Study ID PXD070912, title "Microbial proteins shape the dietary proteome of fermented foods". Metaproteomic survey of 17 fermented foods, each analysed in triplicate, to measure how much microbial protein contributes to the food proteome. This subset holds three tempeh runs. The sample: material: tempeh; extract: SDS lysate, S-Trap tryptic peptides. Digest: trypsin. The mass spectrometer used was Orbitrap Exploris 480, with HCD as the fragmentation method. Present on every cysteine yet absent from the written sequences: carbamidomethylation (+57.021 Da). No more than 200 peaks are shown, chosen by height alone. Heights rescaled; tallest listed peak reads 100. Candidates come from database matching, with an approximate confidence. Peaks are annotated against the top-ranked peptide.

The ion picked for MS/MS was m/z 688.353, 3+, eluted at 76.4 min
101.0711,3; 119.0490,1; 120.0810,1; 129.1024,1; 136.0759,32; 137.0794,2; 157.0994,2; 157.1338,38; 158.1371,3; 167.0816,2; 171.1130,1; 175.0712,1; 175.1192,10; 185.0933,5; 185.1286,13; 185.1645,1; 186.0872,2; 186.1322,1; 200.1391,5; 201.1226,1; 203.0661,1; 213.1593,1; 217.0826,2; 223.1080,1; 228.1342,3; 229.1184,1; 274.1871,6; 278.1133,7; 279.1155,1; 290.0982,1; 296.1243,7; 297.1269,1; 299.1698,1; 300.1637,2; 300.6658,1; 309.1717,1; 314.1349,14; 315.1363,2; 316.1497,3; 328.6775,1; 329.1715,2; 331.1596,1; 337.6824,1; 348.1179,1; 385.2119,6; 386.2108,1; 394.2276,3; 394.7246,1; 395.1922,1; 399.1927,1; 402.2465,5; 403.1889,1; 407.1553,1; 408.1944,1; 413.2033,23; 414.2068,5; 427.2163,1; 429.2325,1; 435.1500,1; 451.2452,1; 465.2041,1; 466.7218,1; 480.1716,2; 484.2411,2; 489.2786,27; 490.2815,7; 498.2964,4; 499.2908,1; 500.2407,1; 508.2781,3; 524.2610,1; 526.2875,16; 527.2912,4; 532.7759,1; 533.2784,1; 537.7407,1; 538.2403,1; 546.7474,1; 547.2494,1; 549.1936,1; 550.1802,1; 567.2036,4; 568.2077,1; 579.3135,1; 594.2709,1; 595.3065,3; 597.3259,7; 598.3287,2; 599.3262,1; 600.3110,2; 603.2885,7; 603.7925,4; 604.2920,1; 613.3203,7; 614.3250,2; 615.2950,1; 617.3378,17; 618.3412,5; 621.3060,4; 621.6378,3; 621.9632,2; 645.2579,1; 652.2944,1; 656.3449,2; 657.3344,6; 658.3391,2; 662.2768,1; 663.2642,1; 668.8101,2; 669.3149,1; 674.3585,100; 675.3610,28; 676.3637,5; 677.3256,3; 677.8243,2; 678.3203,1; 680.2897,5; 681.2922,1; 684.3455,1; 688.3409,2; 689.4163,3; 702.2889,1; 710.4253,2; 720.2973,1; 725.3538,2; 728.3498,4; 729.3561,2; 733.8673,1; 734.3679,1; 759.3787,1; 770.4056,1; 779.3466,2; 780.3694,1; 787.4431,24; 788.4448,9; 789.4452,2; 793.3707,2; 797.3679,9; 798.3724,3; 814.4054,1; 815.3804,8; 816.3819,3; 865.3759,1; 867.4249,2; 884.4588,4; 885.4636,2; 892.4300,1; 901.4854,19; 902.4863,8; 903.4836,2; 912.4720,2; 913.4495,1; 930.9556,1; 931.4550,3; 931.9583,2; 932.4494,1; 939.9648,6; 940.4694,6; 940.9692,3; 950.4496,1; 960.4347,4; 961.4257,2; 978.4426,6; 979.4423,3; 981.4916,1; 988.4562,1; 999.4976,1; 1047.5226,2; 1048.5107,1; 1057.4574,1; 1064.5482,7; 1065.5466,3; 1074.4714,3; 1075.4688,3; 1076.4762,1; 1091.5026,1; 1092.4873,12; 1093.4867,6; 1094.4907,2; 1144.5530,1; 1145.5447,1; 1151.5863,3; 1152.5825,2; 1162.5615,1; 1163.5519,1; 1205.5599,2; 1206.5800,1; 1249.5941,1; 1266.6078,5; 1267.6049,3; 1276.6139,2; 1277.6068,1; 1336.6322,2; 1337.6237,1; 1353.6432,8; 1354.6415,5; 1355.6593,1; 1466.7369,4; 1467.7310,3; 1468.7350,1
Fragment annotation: 175.12 -> y1, 274.19 -> y2, 402.25 -> y3, 489.28 -> y4, 617.34 -> y5, 309.17 -> y5^2+, 674.36 -> y6, 337.68 -> y6^2+, 787.44 -> y7, 394.23 -> y7^2+, 901.49 -> y8, 451.25 -> y8^2+, 1064.55 -> y9, 532.78 -> y9^2+, 1151.59 -> y10, 1266.61 -> y11, 1353.64 -> y12, 677.33 -> y12^2+, 1466.74 -> y13, 733.87 -> y13^2+, 939.96 -> y17^2+, 185.13 -> b2, 597.33 -> b6, 912.47 -> b9, 999.50 -> b10, 1162.56 -> b11, 1276.61 -> b12, 600.31 -> y5-NH3, 300.16 -> y5-H2O^2+, 656.34 -> y6-H2O, 657.33 -> y6-NH3, 328.68 -> y6-H2O^2+, 329.17 -> y6-NH3^2+, 884.46 -> y8-NH3, 1047.52 -> y9-NH3, 524.26 -> y9-NH3^2+, 1249.59 -> y11-NH3, 668.81 -> y12-NH3^2+, 725.35 -> y13-NH3^2+, 930.96 -> y17-H2O^2+, 931.46 -> y17-NH3^2+, 579.31 -> b6-H2O, 981.49 -> b10-H2O, 1144.55 -> b11-H2O, 157.13 -> a2, 167.08 -> int. PS-H2O, 171.11 -> int. LG, 175.07 -> int. SN(+0.98)-CO, 185.09 -> int. PS, 185.16 -> int. VL-CO, 186.09 -> int. GQ, 200.14 -> int. NL-CO, 201.12 -> int. LS, 203.07 -> int. SN(+0.98), 213.16 -> int. VL, 217.08 -> int. SE, 228.13 -> int. NL, 229.12 -> int. EV, 278.11 -> int. YN, 290.10 -> int. SN(+0.98)S, 296.12 -> int. PSE-H2O, 299.17 -> int. LGQ, 314.13 -> int. PSE, 316.15 -> int. SEV, 413.20 -> int. PSEV, 427.22 -> int. IPSE, 429.23 -> int. SEVL, 480.17 -> int. N(+0.98)SYN, 526.29 -> int. PSEVL, 613.32 -> int. PSEVLS, 101.07 -> imm Q, 136.08 -> imm Y, 137.08 -> imm Y iso1, 158.14 -> a2 iso1, 186.13 -> b2 iso1, 279.12 -> int. YN iso1, 297.13 -> int. PSE-H2O iso1, 300.67 -> y5-H2O^2+ iso1, 315.14 -> int. PSE iso1, 414.21 -> int. PSEV iso1, 490.28 -> y4 iso1, 527.29 -> int. PSEVL iso1, 533.28 -> y9^2+ iso1, 598.33 -> b6 iso1, 614.33 -> int. PSEVLS iso1, 618.34 -> y5 iso1, 658.34 -> y6-NH3 iso1, 669.31 -> y12-NH3^2+ iso1, 675.36 -> y6 iso1, 676.36 -> y6 iso2, 677.82 -> y12^2+ iso1, 678.32 -> y12^2+ iso2, 734.37 -> y13^2+ iso1, 788.44 -> y7 iso1, 789.45 -> y7 iso2, 885.46 -> y8-NH3 iso1, 902.49 -> y8 iso1, 903.48 -> y8 iso2, 931.96 -> y17-NH3^2+ iso1, 940.47 -> y17^2+ iso1, 940.97 -> y17^2+ iso2, 1065.55 -> y9 iso1, 1152.58 -> y10 iso1, 1267.60 -> y11 iso1, 1277.61 -> b12 iso1, 1354.64 -> y12 iso1, 1467.73 -> y13 iso1, 1468.74 -> y13 iso2
Peptide call: AIPSEVLSN(+0.98)SYNLGQSQVR (99%)
Modifications: deamidation on N9
Intensity explained: 76%
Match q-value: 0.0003
Stretches of unproven order: A1-I2, P3-V6